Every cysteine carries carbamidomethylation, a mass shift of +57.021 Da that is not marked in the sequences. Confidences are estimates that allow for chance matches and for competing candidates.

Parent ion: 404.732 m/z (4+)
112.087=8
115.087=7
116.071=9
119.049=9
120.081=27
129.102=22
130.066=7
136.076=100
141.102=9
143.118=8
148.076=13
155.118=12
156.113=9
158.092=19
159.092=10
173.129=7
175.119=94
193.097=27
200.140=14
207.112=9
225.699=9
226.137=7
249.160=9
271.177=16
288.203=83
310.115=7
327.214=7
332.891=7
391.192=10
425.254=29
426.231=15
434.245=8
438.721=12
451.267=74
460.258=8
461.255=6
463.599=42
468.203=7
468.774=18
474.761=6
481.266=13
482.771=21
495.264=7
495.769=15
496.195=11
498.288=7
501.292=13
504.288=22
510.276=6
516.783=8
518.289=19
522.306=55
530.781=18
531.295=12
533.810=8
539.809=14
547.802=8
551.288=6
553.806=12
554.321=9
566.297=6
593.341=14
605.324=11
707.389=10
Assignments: 112.09 (immonium R-NH3) | 136.08 (immonium Y) | 158.09 (y1-NH3) | 175.12 (y1) | 200.14 (a2) | 226.14 (y3 2+) | 271.18 (y2-NH3) | 288.20 (y2) | 425.25 (y11 3+) | 434.25 (y3-NH3) | 451.27 (y3) | 463.60 (y12 3+) | 481.27 (b13 3+) | 501.29 (y13 3+) | 522.31 (y4) | 547.80 (b10 2+) | 593.34 (y5)
Proposed sequence: NIDRTRPGLAAYLR
Match confidence: almost certain, 99%
Modified residues: none
Theoretical neutral mass: 1614.8954 Da
Share of listed intensity explained: 53%
Bonds covered: 8 of 13
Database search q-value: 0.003
Precursor neutral mass: 1614.899 Da
Order not shown by the fragments: R4-L9

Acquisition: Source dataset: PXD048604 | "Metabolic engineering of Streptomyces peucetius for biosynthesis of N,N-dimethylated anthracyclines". Material from Streptomyces peucetius subsp. caesius was analysed. Enzymatic digestion was performed using trypsin. The peptide ions were fragmented by HCD; the mass spectrometer was Q Exactive HF.